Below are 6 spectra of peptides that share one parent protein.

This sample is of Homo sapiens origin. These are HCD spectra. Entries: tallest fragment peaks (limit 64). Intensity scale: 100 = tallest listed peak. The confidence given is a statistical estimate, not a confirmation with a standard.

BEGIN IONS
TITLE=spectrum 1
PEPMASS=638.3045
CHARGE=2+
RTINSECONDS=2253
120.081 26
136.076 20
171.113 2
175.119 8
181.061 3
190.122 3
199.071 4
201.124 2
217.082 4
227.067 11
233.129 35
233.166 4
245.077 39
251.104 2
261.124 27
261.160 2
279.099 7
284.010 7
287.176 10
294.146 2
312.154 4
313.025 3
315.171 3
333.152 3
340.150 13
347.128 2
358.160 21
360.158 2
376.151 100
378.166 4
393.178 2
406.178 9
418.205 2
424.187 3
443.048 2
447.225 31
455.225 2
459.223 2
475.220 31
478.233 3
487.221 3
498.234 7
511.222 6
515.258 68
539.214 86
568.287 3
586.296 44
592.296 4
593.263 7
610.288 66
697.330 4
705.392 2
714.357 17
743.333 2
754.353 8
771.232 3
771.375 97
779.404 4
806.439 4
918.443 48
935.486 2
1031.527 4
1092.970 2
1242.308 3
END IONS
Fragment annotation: 175.119 [y1]; 418.205 [y4]; 515.258 [y5]; 586.296 [y6]; 714.357 [y7]; 771.375 [y8]; 918.443 [y9]; 1031.527 [y10]; 245.077 [b2]; 358.160 [b3]; 498.234 [y5-NH3]; 568.287 [y6-H2O]; 697.330 [y7-NH3]; 754.353 [y8-NH3]; 227.067 [b2-H2O]; 340.150 [b3-H2O]; 487.221 [b4-H2O]; 743.333 [b7-H2O]; 217.082 [a2]; 233.166 [int(LF-CO)]; 261.160 [int(LF)]; 120.081 [immonium F]
Top hit: EDLFGQAPGGER
Estimated confidence: 99%

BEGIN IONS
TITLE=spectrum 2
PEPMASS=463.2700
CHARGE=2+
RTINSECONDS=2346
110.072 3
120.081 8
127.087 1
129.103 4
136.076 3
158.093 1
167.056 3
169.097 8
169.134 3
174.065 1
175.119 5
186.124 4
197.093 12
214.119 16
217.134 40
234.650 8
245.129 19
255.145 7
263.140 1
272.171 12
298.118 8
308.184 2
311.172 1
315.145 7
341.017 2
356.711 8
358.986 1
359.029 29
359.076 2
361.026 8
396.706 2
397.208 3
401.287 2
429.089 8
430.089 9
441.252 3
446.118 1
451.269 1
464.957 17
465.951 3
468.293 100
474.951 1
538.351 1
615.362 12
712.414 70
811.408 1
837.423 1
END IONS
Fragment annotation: 175.119 [y1]; 272.171 [y2]; 468.293 [y4]; 234.650 [y4^2]; 615.362 [y5]; 308.184 [y5^2]; 712.414 [y6]; 356.711 [y6^2]; 214.119 [b2]; 311.172 [b3]; 158.093 [y1-NH3]; 255.145 [y2-NH3]; 451.269 [y4-NH3]; 197.093 [b2-NH3]; 186.124 [a2]; 217.134 [int(PF-CO)]; 245.129 [int(PF)]; 441.252 [int(PFPV)]; 120.081 [immonium F]
Top hit: VNPFPVPR
Estimated confidence: 90%

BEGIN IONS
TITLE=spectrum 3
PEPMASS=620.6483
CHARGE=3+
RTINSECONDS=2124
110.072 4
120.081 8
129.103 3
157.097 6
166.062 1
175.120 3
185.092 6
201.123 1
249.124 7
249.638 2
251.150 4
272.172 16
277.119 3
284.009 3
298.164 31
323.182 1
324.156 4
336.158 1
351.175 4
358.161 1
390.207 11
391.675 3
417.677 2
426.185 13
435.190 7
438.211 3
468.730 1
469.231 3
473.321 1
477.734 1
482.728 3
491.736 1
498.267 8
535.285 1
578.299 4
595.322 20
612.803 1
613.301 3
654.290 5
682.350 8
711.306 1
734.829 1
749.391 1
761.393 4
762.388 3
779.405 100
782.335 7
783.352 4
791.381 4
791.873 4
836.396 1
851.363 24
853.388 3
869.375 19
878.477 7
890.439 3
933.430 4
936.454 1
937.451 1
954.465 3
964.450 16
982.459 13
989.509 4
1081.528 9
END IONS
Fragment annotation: 175.120 [y1]; 272.172 [y2]; 498.267 [y4]; 249.638 [y4^2]; 595.322 [y5]; 298.164 [y5^2]; 682.350 [y6]; 779.405 [y7]; 390.207 [y7^2]; 878.477 [y8]; 351.175 [b4]; 438.211 [b5]; 654.290 [b7]; 782.335 [b8]; 391.675 [b8^2]; 869.375 [b9]; 435.190 [b9^2]; 982.459 [b10]; 491.736 [b10^2]; 1081.528 [b11]; 578.299 [y5-NH3]; 761.393 [y7-H2O]; 762.388 [y7-NH3]; 851.363 [b9-H2O]; 426.185 [b9-H2O^2]; 964.450 [b10-H2O]; 482.728 [b10-H2O^2]; 323.182 [a4]; 954.465 [a10]; 157.097 [int(PS-CO)]; 185.092 [int(PS)]; 201.123 [int(SL)]; 324.156 [int(PPE)]; 110.072 [immonium H]
Top hit: AAAHSSEQSLVPSPPEPR
Estimated confidence: 99%

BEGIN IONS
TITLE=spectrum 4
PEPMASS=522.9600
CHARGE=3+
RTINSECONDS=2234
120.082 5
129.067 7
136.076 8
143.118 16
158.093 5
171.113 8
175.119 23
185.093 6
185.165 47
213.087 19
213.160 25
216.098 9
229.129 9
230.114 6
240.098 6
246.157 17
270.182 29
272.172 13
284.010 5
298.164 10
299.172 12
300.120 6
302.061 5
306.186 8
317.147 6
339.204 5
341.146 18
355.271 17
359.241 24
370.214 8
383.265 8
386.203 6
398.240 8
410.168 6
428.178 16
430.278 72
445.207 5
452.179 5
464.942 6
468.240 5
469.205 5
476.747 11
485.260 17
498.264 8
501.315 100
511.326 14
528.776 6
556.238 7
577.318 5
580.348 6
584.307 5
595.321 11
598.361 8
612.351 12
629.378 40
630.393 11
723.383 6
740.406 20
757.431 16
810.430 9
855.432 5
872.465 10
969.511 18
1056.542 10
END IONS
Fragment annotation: 175.119 [y1]; 246.157 [y2]; 359.241 [y3]; 430.278 [y4]; 501.315 [y5]; 629.378 [y6]; 757.431 [y7]; 872.465 [y8]; 969.511 [y9]; 485.260 [y9^2]; 1056.542 [y10]; 528.776 [y10^2]; 213.160 [b2]; 270.182 [b3]; 383.265 [b4]; 511.326 [b5]; 598.361 [b6]; 810.430 [b8]; 158.093 [y1-NH3]; 229.129 [y2-NH3]; 612.351 [y6-NH3]; 740.406 [y7-NH3]; 855.432 [y8-NH3]; 476.747 [y9-NH3^2]; 580.348 [b6-H2O]; 185.165 [a2]; 355.271 [a4]; 143.118 [int(GI-CO)]; 171.113 [int(GI)]; 185.093 [int(SP)]; 213.087 [int(PD)]; 216.098 [int(QS)]; 299.172 [int(GIQ)]; 300.120 [int(SPD)]; 341.146 [int(PDQ)]; 386.203 [int(GIQS)]; 398.240 [int(VGIQ)]; 428.178 [int(QSPD)]; 469.205 [int(PDQQ)]
Top hit: IVGIQSPDQQAALAR
Estimated confidence: 99%

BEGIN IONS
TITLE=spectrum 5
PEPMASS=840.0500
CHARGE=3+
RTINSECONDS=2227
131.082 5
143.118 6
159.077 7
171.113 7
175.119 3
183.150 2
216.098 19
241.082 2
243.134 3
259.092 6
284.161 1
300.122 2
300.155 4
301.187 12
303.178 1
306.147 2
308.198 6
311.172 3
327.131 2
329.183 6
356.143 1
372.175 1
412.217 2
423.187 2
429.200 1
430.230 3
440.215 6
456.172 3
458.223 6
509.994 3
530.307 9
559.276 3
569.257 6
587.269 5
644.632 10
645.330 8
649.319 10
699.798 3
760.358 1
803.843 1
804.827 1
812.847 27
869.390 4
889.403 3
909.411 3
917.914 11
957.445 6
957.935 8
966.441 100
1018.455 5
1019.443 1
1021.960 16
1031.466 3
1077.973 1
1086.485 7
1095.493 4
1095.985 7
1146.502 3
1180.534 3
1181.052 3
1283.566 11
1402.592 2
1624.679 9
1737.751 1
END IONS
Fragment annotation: 175.119 [y1]; 303.178 [y2]; 530.307 [y4]; 645.330 [y5]; 760.358 [y6]; 889.403 [y7]; 1018.455 [y8]; 1146.502 [y9]; 1283.566 [y10]; 699.798 [y11^2]; 1624.679 [y13]; 812.847 [y13^2]; 869.390 [y14^2]; 917.914 [y15^2]; 966.441 [y16^2]; 1095.493 [y18^2]; 1180.534 [y20^2]; 159.077 [b2]; 216.098 [b3]; 329.183 [b4]; 458.223 [b5]; 587.269 [b6]; 803.843 [y13-H2O^2]; 909.411 [y15-NH3^2]; 957.445 [y16-H2O^2]; 957.935 [y16-NH3^2]; 1021.960 [y17-H2O^2]; 1086.485 [y18-H2O^2]; 311.172 [b4-H2O]; 440.215 [b5-H2O]; 569.257 [b6-H2O]; 131.082 [a2]; 301.187 [a4]; 430.230 [a5]; 559.276 [a6]; 143.118 [int(GL-CO)]; 171.113 [int(GL)]; 241.082 [int(EE-H2O)]; 243.134 [int(LE)]; 259.092 [int(EE)]; 300.155 [int(GLE)]; 308.198 [int(PPL)]; 356.143 [int(EEP)]; 372.175 [int(LEE)]; 429.200 [int(GLEE)]; 649.319 [int(PPLPED)]; 1095.985 [y18^2 isotope]
Top hit: SAGLEEPPLPEDHQEEDDNLQR
Estimated confidence: 99%

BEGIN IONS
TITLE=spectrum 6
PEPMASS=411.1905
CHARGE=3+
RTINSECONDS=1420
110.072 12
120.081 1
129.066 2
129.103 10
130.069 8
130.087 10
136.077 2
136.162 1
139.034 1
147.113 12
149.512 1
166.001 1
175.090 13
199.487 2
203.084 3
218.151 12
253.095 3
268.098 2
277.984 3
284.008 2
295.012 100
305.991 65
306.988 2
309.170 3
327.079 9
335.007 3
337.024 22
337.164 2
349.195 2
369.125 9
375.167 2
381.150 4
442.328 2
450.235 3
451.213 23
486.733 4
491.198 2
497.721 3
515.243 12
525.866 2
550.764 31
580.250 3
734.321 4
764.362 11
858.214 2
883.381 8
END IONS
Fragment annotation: 147.113 [y1]; 218.151 [y2]; 349.195 [y3]; 450.235 [y4]; 764.362 [y7]; 451.213 [y8^2]; 486.733 [y9^2]; 515.243 [y10^2]; 550.764 [y11^2]; 203.084 [b2]; 883.381 [b9]; 129.103 [y1-H2O]; 130.087 [y1-NH3]; 175.090 [a2]; 337.164 [int(AGAH)]; 381.150 [int(HDQ)]; 110.072 [immonium H]
Top hit: MAGAHDQATMAK
Estimated confidence: 99%

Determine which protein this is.
Evolutionarily conserved signaling intermediate in Toll pathway, mitochondrial (ECSIT, Q9BQ95).

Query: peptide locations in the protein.
AAAHSSEQSLVPSPPEPR (45-62), EDLFGQAPGGER (73-84), VNPFPVPR (210-217), IVGIQSPDQQAALAR (264-278), MAGAHDQATMAK (361-372), SAGLEEPPLPEDHQEEDDNLQR (404-425).

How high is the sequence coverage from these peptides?
The sequence coverage is 87 of 431 residues, equal to 20%.